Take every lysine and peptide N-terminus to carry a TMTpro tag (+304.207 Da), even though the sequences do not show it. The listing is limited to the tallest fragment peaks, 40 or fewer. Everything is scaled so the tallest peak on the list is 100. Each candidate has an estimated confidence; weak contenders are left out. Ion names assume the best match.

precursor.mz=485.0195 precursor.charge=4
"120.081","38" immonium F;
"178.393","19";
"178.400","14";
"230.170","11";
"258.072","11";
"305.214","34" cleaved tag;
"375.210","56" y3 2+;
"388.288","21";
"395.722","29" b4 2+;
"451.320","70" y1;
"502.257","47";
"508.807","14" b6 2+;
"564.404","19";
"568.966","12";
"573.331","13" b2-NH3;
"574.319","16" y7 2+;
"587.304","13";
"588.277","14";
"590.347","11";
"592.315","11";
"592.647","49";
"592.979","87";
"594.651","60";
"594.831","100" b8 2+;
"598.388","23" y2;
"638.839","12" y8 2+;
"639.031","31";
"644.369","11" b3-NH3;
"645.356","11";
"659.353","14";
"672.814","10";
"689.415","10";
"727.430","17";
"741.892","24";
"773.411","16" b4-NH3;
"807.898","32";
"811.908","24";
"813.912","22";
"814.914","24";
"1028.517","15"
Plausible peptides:
1. REAEILGDEFK with a sodium ion in place of a proton (+21.982 Da) (unlocalised) | 90%
Source protein: Clathrin light chain (CLC1, P17891)
Protein's organism: Saccharomyces cerevisiae

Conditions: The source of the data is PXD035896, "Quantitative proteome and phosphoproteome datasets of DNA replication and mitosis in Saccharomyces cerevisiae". The analysed material came from Saccharomyces cerevisiae. Sample conditions: strain: W303; material: cells; genotype: wild type; medium: YEPD (yeast extract, peptone, glucose); method: TMT isobaric labelling. Proteins were cut into peptides with trypsin. Fragmentation: HCD.